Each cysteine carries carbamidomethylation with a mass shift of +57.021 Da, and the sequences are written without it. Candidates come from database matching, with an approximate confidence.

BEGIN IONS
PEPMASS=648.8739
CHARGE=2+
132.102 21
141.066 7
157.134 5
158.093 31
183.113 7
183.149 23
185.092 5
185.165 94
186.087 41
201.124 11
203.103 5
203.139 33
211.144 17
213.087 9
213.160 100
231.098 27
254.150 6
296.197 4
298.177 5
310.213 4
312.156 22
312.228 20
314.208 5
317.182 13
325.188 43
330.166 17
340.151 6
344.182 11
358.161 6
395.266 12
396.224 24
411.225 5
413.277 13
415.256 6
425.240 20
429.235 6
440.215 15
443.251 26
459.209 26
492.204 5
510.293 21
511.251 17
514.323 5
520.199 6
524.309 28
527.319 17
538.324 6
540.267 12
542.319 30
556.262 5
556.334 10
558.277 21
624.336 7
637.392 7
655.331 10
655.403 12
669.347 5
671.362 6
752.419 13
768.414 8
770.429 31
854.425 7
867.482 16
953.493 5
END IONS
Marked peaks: 132.102 (y1); 158.093 (internal NA-CO); 183.113 (internal VT-H2O); 183.149 (internal PI-CO); 185.092 (internal DP-CO); 185.165 (a2); 186.087 (internal NA); 201.124 (internal VT); 203.103 (internal TE-CO); 203.139 (y2); 211.144 (internal PI); 213.087 (internal DP); 213.160 (b2); 231.098 (internal TE); 296.197 (internal IVT-H2O); 312.156 (internal VTE-H2O); 312.228 (b3); 314.208 (internal IVT); 317.182 (y3); 325.188 (internal PIN); 330.166 (internal VTE); 340.151 (internal EID-H2O); 344.182 (internal TEI); 358.161 (internal EID); 395.266 (b4-H2O); 396.224 (internal PINA); 413.277 (b4); 440.215 (internal DPIN); 443.251 (internal IVTE); 459.209 (internal TEID); 510.293 (y5-NH3); 514.323 (a5); 524.309 (b5-H2O); 527.319 (y5); 542.319 (b5); 624.336 (y6-H2O); 637.392 (b6-H2O); 655.403 (b6); 752.419 (b7-H2O); 770.429 (b7); 867.482 (b8)
Top hit: VIVTEIDPINAL, 99%
Chemical formula: C59H101N13O19
Calculated mass: 1295.7337 Da
Error: -0.3 ppm
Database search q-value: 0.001
From protein: Adenosylhomocysteinase (ahcy-1, P27604)
Protein positions: 241-252
Taxon: Caenorhabditis elegans
Observed mass: 1295.733 Da
Peptide ends: one end was not made by the enzyme
Order not fixed by the main ion series: V1-I2

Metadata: This one is from Caenorhabditis elegans. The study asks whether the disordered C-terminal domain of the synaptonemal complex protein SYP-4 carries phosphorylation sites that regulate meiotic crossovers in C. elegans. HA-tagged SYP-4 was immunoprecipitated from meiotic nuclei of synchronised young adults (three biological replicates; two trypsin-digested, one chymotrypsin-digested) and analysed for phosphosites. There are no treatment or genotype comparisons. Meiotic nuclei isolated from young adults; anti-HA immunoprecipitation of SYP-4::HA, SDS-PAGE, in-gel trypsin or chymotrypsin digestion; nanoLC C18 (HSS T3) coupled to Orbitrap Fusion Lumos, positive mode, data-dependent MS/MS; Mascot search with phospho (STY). Experimental condition: strain: syp-4::ha(ie29); gfp::cosa-1(meIs8); genotype: HA-tagged SYP-4, GFP-tagged COSA-1; material: meiotic nuclei from germline; time: young adult (48 hours after L1); medium: peptone-enriched nematode growth medium with E. coli OP50; treatment: bait: anti-HA antibody (SYP-4::HA); extract: anti-HA immunoprecipitation, in-gel digestion. The digest was prepared with chymotrypsin.